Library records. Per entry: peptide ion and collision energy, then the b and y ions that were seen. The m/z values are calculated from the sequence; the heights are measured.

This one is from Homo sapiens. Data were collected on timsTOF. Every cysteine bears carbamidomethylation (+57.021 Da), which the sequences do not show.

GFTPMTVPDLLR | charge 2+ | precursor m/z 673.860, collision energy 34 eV
401.287=40 (y3+)
613.367=95 (y5+)
712.435=52 (y6+)
734.354=32 (b7+)
813.483=100 (y7+)
944.523=62 (y8+)
1041.576=56 (y9+)

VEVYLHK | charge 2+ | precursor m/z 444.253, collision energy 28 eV
229.118=72 (b2+)
284.172=60 (y2+)
397.256=27 (y3+)
560.319=100 (y4+)
659.388=84 (y5+)
741.393=47 (b6+)
788.430=71 (y6+)

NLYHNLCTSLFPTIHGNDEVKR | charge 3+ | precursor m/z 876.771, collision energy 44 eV
391.198=100 (b3+)
402.282=45 (y3+)
477.741=93 (y8++)
528.257=38 (b4+)
531.325=24 (y4+)
534.283=60 (y9++)
552.251=40 (b9++)
633.333=67 (y11++)
642.299=46 (b5+)
646.352=19 (y5+)
706.868=7 (y12++)
755.383=40 (b6+)
760.395=59 (y6+)
781.377=37 (b13++)
817.416=40 (y7+)
857.450=63 (y15++)
906.448=54 (b15++)
915.414=31 (b7+)
937.465=51 (y16++)
954.475=35 (y8+)
1016.462=52 (b8+)
1049.494=38 (b18++)
1051.028=34 (y18++)
1067.559=36 (y9+)
1103.494=31 (b9+)
1119.558=40 (y19++)
1168.607=6 (y10+)
1265.660=16 (y11+)
1363.646=40 (b11+)

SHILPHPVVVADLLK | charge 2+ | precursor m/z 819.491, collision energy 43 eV
225.098=93 (b2+)
338.182=37 (b3+)
451.266=78 (b4+)
488.308=56 (y4+)
559.345=94 (y5+)
658.413=71 (y6+)
685.378=100 (b6+)
856.550=56 (y8+)
881.499=84 (b8+)
953.603=75 (y9+)
1079.636=58 (b10+)
1187.715=46 (y11+)
1265.700=64 (b12+)
1378.784=73 (b13+)
1413.883=47 (y13+)

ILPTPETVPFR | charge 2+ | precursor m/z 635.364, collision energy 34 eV
227.175=76 (b2+)
419.240=43 (y3+)
518.309=59 (y4+)
619.356=29 (y5+)
651.371=49 (b6+)
748.399=47 (y6+)
845.452=100 (y7+)
946.499=54 (y8+)
1043.552=41 (y9+)

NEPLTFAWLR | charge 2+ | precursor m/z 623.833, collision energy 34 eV
288.203=28 (y2+)
474.282=46 (y3+)
545.319=61 (y4+)
692.388=74 (y5+)
793.436=100 (y6+)
906.520=56 (y7+)
1003.572=45 (y8+)